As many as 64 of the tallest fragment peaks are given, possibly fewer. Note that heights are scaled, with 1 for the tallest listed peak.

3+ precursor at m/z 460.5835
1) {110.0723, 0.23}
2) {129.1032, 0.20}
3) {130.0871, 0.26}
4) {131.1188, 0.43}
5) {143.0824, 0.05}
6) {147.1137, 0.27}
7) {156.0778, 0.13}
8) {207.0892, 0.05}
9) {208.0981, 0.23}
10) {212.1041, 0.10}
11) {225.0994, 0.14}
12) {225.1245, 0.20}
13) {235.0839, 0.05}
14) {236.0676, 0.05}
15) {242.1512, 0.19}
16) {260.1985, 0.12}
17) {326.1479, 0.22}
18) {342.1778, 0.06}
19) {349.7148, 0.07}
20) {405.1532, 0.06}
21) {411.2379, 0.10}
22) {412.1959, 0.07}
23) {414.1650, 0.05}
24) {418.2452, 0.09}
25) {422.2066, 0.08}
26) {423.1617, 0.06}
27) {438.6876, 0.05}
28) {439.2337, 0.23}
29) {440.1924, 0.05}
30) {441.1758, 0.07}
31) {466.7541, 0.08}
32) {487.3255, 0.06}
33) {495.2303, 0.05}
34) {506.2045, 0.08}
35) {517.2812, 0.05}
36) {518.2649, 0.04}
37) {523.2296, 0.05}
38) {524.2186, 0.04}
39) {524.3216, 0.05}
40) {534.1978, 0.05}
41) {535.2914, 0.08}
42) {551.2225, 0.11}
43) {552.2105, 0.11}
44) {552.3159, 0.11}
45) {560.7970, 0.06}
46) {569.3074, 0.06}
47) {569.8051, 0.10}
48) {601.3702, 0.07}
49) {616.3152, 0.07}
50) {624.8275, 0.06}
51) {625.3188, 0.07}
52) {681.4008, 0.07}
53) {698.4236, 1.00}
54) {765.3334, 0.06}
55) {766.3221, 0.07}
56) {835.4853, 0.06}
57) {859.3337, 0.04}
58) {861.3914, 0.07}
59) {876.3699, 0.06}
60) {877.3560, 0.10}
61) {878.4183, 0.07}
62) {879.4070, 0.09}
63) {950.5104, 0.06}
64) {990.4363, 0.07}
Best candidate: LQSTN(deam)HPNNLLK
Confidence: secure, 99%
Elemental formula: C59H98N18O20
Monoisotopic mass: 1378.7205 Da
Precursor mass error: +5.9 ppm
From protein: Zinc finger and BTB domain-containing protein 39 (ZBTB39, O15060)
Observed mass: 1378.729 Da
Order taken from the database: L1-Q2, S3-T4, N9-L10
Ions assigned:
ion	m/z
y(6)	698.42
y(1)	147.11
y(1)-NH3	130.09
int(PNNL)	439.23
imm(H)	110.07
int(PNN)	326.15
b(2)-NH3	225.12
y(1)-H2O	129.10
b(2)	242.15
y(2)	260.20
int(PNNLL)	552.32
int(PN)	212.10
y(10)++	569.81
y(7)++	418.25
y(5)	601.37
int(STN(deam)H)	441.18
y(11)-NH3++	625.32
y(6)++	349.71
b(9)-NH3	990.44
y(6)-NH3	681.40
y(10)-H2O++	560.80
y(11)-H2O++	624.83
y(4)	487.33
y(8)	950.51
int(NNL)	342.18
y(7)	835.49
y(9)-H2O++	517.28
b(9)-H2O++	495.23

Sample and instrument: The sample is from Homo sapiens. Digestion: trypsin. The data were collected using HCD fragmentation.